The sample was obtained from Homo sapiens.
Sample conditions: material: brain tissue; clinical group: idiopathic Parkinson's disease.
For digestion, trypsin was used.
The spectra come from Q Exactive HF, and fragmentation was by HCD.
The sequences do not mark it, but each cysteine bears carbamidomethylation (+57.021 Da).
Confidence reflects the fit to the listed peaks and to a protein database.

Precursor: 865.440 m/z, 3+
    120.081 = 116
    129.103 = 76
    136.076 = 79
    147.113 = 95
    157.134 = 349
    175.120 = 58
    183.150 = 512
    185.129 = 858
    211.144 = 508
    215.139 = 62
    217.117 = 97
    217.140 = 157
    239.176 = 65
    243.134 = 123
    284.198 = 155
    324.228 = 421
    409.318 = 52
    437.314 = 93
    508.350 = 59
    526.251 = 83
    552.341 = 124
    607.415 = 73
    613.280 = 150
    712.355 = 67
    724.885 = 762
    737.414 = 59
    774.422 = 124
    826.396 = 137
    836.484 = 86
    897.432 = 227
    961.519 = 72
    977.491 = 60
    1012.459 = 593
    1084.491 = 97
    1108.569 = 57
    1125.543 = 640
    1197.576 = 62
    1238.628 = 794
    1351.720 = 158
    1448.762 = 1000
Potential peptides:
* LEVDAIVNAANSSLLGGGGVDGCIHR (0.60)
Peak assignments:
- 175.120: y1
- 215.139: a2
- 243.134: b2
- 826.396: y17-H2O++
- 977.491: y20++
- 1084.491: y11
- 1197.576: y12